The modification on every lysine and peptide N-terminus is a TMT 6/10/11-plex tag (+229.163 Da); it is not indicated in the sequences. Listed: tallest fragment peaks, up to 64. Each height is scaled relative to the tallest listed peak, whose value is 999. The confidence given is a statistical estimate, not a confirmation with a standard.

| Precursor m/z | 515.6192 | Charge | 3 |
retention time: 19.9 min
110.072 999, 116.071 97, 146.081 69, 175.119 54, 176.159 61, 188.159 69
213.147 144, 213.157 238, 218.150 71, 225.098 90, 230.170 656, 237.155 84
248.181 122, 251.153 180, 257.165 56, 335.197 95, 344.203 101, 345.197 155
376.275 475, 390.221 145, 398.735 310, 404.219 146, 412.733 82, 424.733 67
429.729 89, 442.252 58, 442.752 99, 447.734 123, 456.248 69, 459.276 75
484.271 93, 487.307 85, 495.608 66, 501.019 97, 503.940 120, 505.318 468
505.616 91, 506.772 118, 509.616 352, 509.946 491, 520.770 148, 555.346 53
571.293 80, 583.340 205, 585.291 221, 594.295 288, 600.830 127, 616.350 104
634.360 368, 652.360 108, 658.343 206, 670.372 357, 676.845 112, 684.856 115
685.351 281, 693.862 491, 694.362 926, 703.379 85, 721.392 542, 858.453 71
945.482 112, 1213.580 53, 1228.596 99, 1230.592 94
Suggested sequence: DRVSHSEEK, probability 99%
Modifications: only the fixed ones | Monoisotopic mass: 1543.8360 Da | Precursor mass error: -0.2 ppm | Backbone bonds with an ion: 8 of 8 | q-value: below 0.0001 | Source protein: Cardiomyopathy-associated protein 5 (CMYA5, A0A3Q2HGQ7) | Residues: 2987-2995 | Measured neutral mass: 1543.836 Da
What each peak is: 110.072 (Imm-H) | 225.098 (int(SH)) | 230.170 (whole tag) | 251.153 (b2++) | 335.197 (b4-H2O++) | 344.203 (b4++) | 345.197 (b1+) | 376.275 (y1+) | 404.219 (b5-NH3++) | 412.733 (b5++) | 429.729 (y5++) | 447.734 (b6-NH3++) | 456.248 (b6++) | 484.271 (b2-NH3+) | 487.307 (y2-H2O+) | 505.318 (y2+) | 509.616 (precursor-H2O+++) | 509.946 (precursor-NH3+++) | 520.770 (b7++) | 583.340 (b3-NH3+) | 585.291 (b8++) | 600.830 (y8++) | 616.350 (y3-H2O+) | 634.360 (y3+) | 670.372 (b4-NH3+) | 703.379 (y4-H2O+) | 721.392 (y4+) | 858.453 (y5+) | 945.482 (y6+)

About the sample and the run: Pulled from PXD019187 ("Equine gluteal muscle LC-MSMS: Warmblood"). organism=Equus caballus. Sample details: strain: Warmblood; material: gluteus medius muscle; mixed groups: myofibrillar myopathy and control horses in one TMT10 set; extract: RIPA buffer protein extract, tryptic peptides. Digestion of the proteins employed trypsin. MS instrument: Q Exactive HF.